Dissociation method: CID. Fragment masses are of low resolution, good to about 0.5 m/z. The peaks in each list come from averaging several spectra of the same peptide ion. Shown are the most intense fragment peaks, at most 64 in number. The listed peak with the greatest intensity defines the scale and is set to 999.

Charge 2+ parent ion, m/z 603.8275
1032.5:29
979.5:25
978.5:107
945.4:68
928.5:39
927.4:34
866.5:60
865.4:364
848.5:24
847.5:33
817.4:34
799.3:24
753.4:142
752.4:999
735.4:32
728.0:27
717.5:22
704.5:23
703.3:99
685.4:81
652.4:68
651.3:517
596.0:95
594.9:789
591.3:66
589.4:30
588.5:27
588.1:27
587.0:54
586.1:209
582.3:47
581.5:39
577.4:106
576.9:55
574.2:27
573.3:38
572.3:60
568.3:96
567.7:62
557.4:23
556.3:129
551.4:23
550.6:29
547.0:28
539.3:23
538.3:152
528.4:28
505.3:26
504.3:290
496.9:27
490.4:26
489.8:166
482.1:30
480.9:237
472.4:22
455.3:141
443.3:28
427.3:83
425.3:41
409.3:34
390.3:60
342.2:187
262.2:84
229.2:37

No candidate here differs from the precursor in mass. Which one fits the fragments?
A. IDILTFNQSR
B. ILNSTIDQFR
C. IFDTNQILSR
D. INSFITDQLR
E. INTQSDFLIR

A fits best.

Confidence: 99%
Interpreted peaks: 229.2 b2+, 262.2 y2+, 342.2 b3+, 390.3 y3+, 427.3 a4+, 455.3 b4+, 480.9 y8-H2O++, 489.8 y8++, 504.3 y4+, 505.3 y4+ isotope, 538.3 b5-H2O+, 539.3 b5-H2O+ isotope, 556.3 b5+, 557.4 b5+ isotope, 594.9 precursor-H2O++, 651.3 y5+, 652.4 y5+ isotope, 685.4 b6-H2O+, 703.3 b6+, 735.4 y6-NH3+, 752.4 y6+, 753.4 y6+ isotope, 817.4 b7+, 847.5 y7-H2O+, 865.4 y7+, 866.5 y7+ isotope, 927.4 b8-H2O+, 928.5 b8-NH3+, 945.4 b8+, 978.5 y8+, 979.5 y8+ isotope, 1032.5 b9+